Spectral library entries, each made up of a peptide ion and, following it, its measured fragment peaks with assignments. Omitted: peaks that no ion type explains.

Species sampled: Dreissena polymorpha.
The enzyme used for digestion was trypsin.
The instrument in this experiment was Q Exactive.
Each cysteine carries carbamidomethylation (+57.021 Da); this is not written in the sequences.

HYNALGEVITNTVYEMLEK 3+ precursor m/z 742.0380
392.1833 26 int(VYE)
486.2100 13 b4
520.2813 14 y4
599.2963 40 b5
656.3151 15 b6
785.3599 100 b7
812.3906 52 y6
861.4284 15 y15-NH3^2
884.4295 72 b8
896.4556 42 y16-H2O^2
911.4476 24 y7
997.5034 36 b9
1126.5446 24 y9
1227.5948 14 y10
Confidence in the match: firm, 99%

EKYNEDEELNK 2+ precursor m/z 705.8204
129.1022 100 y1-H2O
130.0866 11 y1-NH3
136.0761 6 Y immonium
147.1130 17 y1
240.1341 37 b2-H2O
258.1458 4 b2
261.1558 21 y2
374.2428 5 y3
403.2007 4 b3-H2O
421.2056 5 b3
503.2816 5 y4
517.2415 4 b4-H2O
632.3212 6 y5
747.3444 6 y6
876.3973 4 y7
990.4388 17 y8
1153.4843 20 y9
Confidence in the match: firm, 99%